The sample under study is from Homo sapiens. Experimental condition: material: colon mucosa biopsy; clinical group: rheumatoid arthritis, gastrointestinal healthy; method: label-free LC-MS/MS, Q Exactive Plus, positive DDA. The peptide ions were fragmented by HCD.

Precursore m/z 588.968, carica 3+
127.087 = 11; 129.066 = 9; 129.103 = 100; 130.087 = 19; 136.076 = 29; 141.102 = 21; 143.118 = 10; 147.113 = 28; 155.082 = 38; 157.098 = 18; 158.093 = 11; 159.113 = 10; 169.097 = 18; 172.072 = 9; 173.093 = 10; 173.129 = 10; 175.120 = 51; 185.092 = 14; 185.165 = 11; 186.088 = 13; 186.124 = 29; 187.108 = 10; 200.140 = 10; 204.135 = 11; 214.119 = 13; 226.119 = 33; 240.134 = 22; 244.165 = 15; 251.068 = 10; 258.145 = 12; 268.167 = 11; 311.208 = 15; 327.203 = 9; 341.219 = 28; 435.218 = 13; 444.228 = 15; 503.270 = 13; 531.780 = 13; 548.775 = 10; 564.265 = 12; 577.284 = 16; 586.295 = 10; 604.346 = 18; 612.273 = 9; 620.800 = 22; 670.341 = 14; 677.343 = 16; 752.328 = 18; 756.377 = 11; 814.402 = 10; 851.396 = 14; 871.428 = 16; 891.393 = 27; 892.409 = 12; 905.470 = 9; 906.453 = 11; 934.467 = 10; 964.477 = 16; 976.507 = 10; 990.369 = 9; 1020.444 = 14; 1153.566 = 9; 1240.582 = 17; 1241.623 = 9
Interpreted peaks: 129.103 (y1-H2O) | 226.119 (b3) | 186.124 (y2-H2O) | 147.113 (y1) | 620.800 (y13^2+) | 240.134 (GLS-H2O internal) | 141.102 (a2) | 130.087 (y1-NH3) | 169.097 (b2) | 1240.582 (y13) | 577.284 (y12^2+) | 871.428 (y9) | 677.343 (y7) | 670.341 (y14^2+) | 435.218 (y5) | 258.145 (GLS internal) | 564.265 (y6) | 204.135 (y2) | 268.167 (PGL internal) | 814.402 (y8) | 187.108 (y2-NH3) | 548.775 (y11^2+) | 934.467 (b11-NH3) | 1153.566 (y12)
Interpretation: APGLSVSGPQGHLESGSGK
Assignment confidence: 0.99
Runners-up: n/a
PTMs: none; Elemental formula: C74H121N23O27; Intensity explained: 45%; Backbone bonds with an ion: 13 of 18; Source protein: Neuroblast differentiation-associated protein AHNAK (AHNAK, Q09666); Organism: Homo sapiens; Observed mass: 1763.882 Da; Order not shown by the fragments: A1-P2, L4-S5, P9-Q10, S15-S17